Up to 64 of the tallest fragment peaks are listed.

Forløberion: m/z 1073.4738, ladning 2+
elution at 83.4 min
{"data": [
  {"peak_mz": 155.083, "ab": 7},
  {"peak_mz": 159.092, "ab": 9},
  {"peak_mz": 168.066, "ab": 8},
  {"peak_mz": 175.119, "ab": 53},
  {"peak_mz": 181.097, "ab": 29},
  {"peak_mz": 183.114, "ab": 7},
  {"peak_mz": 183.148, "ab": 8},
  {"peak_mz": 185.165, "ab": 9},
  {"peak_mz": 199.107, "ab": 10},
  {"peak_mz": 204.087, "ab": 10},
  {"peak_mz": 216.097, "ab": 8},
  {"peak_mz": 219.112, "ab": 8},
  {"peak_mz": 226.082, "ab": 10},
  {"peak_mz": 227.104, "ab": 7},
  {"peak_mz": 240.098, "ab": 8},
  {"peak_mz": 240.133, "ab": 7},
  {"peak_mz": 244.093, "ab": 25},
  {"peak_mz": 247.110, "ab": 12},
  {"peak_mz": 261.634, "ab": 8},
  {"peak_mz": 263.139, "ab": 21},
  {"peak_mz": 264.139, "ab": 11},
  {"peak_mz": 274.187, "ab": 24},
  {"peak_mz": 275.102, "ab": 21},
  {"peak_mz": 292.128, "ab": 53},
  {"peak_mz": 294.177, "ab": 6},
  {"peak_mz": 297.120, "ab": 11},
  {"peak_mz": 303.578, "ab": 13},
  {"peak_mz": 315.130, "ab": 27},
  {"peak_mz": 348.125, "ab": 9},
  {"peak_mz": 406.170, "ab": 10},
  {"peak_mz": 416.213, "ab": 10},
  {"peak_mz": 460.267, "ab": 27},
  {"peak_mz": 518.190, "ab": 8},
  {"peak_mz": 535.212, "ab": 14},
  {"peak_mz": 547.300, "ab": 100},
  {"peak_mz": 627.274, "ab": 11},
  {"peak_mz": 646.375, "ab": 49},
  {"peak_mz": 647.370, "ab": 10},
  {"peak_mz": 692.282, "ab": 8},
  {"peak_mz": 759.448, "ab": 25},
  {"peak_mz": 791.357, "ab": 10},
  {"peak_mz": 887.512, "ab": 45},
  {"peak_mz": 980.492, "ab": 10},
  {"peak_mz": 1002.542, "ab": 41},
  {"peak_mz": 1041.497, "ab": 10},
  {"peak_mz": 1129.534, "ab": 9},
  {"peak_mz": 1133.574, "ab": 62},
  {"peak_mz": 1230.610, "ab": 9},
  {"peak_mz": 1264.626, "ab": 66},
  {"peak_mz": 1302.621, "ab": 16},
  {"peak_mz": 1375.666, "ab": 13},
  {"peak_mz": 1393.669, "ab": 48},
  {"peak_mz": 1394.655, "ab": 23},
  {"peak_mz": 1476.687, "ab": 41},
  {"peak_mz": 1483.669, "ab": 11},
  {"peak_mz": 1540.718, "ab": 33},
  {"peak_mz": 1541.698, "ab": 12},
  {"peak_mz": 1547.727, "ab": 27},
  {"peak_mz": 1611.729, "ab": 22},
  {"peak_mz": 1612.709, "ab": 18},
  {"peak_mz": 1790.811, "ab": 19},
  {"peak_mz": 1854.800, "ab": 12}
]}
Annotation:
  175.119 y1 +R
  274.187 y2 +V
  460.267 y3 +W
  547.300 y4 +S
  646.375 y5 +V
  759.448 y6 +I
  887.512 y7 +Q
  1002.542 y8 +D
  1133.574 y9 +M
  1264.626 y10 +M
  1393.669 y11 +E
  1540.718 y12 +M[Oxidation]
  1611.729 y13 +A
  1854.800 y15 +NE
  292.128 b2 +YQ
  406.170 b3 +N
  535.212 b4 +E
  1375.666 y11-H2O
  1547.727 y13-CH4SO
  1790.811 y15-CH4SO
  275.102 b2-NH3
  518.190 b4-NH3
  264.139 a2
  216.097 int(NE-CO)
  226.082 int(NE-H2O)
  244.093 int(NE)
  297.120 int(NEA-H2O)
  315.130 int(NEA)
  348.125 int(EAM[Oxidation])
  159.092 imm. W
Hits:
#1 YQNEAM[Oxidation]EMMDQIVSWVR, probability 0.99
Modifications: oxidation on M6; Molecular formula: C91H140N24O30S3; Explained intensity: 70%; Protein's organism: Bos taurus; Stretches of unproven order: Y1-Q2

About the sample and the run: The biological source of the sample is Bos taurus. Sample conditions: strain: German Holstein; material: kidney cortex and medulla; medium: total mixed ration, 15% crude protein. Proteins were cut into peptides with trypsin. The measurements were made on Q Exactive HF.